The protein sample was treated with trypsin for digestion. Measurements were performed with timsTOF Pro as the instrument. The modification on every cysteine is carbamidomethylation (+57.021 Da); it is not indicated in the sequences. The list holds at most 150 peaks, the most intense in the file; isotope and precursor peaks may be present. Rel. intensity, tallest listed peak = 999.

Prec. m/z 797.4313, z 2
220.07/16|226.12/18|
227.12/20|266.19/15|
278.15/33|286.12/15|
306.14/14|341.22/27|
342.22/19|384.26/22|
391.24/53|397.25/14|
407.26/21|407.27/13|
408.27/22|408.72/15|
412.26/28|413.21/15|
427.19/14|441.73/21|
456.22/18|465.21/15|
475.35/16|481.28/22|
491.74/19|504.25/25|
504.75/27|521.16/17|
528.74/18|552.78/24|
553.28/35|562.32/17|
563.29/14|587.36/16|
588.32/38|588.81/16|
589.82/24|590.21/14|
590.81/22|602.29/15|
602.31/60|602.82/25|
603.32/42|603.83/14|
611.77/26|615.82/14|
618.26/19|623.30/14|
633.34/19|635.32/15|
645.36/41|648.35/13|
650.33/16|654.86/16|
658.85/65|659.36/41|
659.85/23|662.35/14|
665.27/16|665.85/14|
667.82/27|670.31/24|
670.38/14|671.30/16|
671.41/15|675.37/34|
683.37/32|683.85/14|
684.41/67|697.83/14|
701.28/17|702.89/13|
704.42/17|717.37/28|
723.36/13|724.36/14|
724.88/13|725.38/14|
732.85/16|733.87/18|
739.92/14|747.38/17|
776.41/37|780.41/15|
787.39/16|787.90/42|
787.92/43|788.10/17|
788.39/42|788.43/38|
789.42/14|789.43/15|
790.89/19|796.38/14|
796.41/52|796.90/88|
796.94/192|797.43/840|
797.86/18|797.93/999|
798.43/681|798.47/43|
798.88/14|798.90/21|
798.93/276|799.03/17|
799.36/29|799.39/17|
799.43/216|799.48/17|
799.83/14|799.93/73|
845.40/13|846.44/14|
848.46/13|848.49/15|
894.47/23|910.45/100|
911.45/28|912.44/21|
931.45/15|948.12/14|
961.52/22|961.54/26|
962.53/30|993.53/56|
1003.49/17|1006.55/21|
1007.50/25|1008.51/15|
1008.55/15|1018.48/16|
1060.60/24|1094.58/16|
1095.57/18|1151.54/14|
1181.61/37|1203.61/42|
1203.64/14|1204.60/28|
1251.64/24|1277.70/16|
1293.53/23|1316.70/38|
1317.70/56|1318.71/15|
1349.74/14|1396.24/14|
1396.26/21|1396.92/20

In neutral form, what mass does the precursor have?
Neutral mass: 1592.848 Da; formula: (m/z − 1.00728) × 2.

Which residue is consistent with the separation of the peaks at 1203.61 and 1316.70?
Here the gap is 113.09, a match for leucine or isoleucine (L/I) with its residue mass of 113.08.

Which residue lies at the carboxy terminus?
K (lysine).

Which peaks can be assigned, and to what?
278.15 = y2; 391.24 = y3; 587.36 = y5; 684.41 = y6; 306.14 = b3; 563.29 = b5; 747.38 = b7; 910.45 = b8; 1007.50 = b9; 504.25 = b9++; 552.78 = b10++; 1203.61 = b11; 602.31 = b11++; 1316.70 = b12; 658.85 = b12++; 650.33 = b12-NH3++; 797.43 = precursor++; 407.26 = int(PPVL); 504.75 = b9++ M+1; 602.82 = b11++ M+1; 659.36 = b12++ M+1; 797.93 = precursor++ M+1; 798.43 = precursor++ M+2; 911.45 = b8 M+1; 1008.51 = b9 M+1; 1317.70 = b12 M+1; 1318.71 = b12 M+2

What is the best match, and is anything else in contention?
YAATRPSYPPVLMK
Estimated confidence: confident

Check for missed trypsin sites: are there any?
It has none.